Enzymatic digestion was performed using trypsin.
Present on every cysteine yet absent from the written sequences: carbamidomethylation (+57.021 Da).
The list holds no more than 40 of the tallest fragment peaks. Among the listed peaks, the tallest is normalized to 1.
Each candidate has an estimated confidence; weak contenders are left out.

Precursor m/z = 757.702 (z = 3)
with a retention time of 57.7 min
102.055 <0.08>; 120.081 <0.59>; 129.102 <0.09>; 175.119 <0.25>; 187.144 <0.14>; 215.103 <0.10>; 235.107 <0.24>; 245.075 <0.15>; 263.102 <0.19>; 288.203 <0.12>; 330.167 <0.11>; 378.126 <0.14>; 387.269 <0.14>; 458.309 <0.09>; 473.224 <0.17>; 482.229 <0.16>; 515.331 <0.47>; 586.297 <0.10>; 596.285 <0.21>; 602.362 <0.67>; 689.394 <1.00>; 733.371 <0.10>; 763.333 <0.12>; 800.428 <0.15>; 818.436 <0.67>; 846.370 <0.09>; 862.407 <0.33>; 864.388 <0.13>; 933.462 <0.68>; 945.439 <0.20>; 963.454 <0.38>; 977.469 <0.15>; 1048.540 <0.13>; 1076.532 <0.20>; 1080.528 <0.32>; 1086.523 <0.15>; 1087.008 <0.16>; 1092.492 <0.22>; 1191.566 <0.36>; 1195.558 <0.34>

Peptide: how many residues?
Length: 20 residues.

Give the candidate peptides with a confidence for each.
1. VN(deam)SQRFETIDFDESSGAVLR - very strong

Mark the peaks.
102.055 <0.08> imm. E; 120.081 <0.59> imm. F; 129.102 <0.09> ?; 175.119 <0.25> y1; 187.144 <0.14> ?; 215.103 <0.10> b2; 235.107 <0.24> internal DF-CO; 245.075 <0.15> internal DE; 263.102 <0.19> internal DF; 288.203 <0.12> y2; 330.167 <0.11> internal TID; 378.126 <0.14> ?; 387.269 <0.14> y3; 458.309 <0.09> y4; 473.224 <0.17> b8-H2O^2+; 482.229 <0.16> b8^2+; 515.331 <0.47> y5; 586.297 <0.10> b5; 596.285 <0.21> b10^2+; 602.362 <0.67> y6; 689.394 <1.00> y7; 733.371 <0.10> ?; 763.333 <0.12> ?; 800.428 <0.15> y8-H2O; 818.436 <0.67> y8; 846.370 <0.09> ?; 862.407 <0.33> b7; 864.388 <0.13> ?; 933.462 <0.68> y9; 945.439 <0.20> b8-H2O; 963.454 <0.38> b8; 977.469 <0.15> ?; 1048.540 <0.13> a9; 1076.532 <0.20> b9; 1080.528 <0.32> y10; 1086.523 <0.15> y19^2+; 1087.008 <0.16> ?; 1092.492 <0.22> ?; 1191.566 <0.36> b10; 1195.558 <0.34> y11

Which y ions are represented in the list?
y1, y2, y3, y4, y5, y6, y7, y8, y9, y10, y11 and y19.

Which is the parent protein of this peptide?
Receptor-type tyrosine-protein phosphatase S (Ptprs, B0V2N1, Mus musculus), residues 73 to 92 (not unique: other genes encoding it, 4).